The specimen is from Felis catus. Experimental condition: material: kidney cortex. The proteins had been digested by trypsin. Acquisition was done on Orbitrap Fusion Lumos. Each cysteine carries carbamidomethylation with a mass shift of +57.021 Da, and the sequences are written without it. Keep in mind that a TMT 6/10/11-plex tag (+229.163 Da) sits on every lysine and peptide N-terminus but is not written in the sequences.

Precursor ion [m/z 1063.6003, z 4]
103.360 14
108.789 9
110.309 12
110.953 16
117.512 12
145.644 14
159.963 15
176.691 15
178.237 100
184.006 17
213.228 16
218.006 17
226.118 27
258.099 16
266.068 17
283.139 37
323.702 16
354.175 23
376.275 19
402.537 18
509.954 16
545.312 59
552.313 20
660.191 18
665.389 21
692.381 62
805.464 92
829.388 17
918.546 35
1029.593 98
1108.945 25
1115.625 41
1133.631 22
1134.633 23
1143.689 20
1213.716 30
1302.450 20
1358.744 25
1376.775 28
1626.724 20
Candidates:
- SLDFILSQPQPGQAVVIIIGGAQEALYAIPGTHHLVLR, 60%
Annotation:
1029.593  y9
805.464  b5
692.381  b4
545.312  b3
1115.625  b8-18
283.139  int QPG
918.546  b6
1213.716  y11
1376.775  y12
226.118  int QP
1358.744  b10
1134.633  b8 M+1
354.175  int QPQ
1133.631  b8
552.313  int PGQAVV